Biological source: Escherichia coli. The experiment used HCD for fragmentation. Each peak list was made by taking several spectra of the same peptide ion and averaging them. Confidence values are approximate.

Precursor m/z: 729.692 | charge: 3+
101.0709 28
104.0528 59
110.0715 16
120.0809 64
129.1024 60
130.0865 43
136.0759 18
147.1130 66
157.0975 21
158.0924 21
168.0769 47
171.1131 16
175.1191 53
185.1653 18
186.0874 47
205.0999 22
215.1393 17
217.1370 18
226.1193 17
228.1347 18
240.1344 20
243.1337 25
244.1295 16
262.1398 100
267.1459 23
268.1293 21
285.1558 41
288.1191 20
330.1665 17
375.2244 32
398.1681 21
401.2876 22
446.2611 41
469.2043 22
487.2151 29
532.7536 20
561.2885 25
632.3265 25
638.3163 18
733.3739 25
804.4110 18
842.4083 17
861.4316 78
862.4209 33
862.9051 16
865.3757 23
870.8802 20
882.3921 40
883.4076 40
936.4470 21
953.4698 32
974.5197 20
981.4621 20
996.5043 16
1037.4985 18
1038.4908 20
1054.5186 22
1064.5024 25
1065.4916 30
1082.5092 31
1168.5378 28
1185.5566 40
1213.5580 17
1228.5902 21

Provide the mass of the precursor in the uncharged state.
Computed: 2186.054 Da. Method: (m/z − 1.00728) × 3.

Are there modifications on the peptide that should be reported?
Yes, list a sodium ion in place of a proton on E5.

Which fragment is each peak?
101.0709: a1, 104.0528: immonium M, 120.0809: immonium F, 129.1024: y1-H2O, 130.0865: y1-NH3, 147.1130: y1, 157.0975: internal-GV, 158.0924: a2, 168.0769: b2-H2O, 171.1131: internal-IG, 186.0874: b2, 205.0999: internal-FG, 244.1295: y2-H2O, 262.1398: y2, 267.1459: b3-H2O, 268.1293: b3-NH3, 285.1558: b3, 288.1191: internal-TAD, 375.2244: y3, 446.2611: y4, 561.2885: y5, 632.3265: y6, 733.3739: y7, 804.4110: y8, 861.4316: y9, 862.4209: y9 13C, 865.3757: b8-NH3, 882.3921: b8, 883.4076: b8 13C, 953.4698: a9, 974.5197: y10, 981.4621: b9, 1054.5186: a10, 1064.5024: b10-H2O, 1065.4916: b10-NH3, 1082.5092: b10, 1185.5566: a11, 1213.5580: b11

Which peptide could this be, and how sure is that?
QGVLEEFGVTMIGATADAIDK + a sodium ion in place of a proton (+21.982 Da) (site open)
Confidence: confident, 99%
Alternatives: none found

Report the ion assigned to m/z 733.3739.
The signal at m/z 733.3739 corresponds to y7, namely the last 7 residues (TADAIDK), charge 1+.

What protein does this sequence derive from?
Carbamoyl phosphate synthase large chain (carB, P00968), residues 105 to 125.

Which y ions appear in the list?
y1, y2, y3, y4, y5, y6, y7, y8, y9 and y10.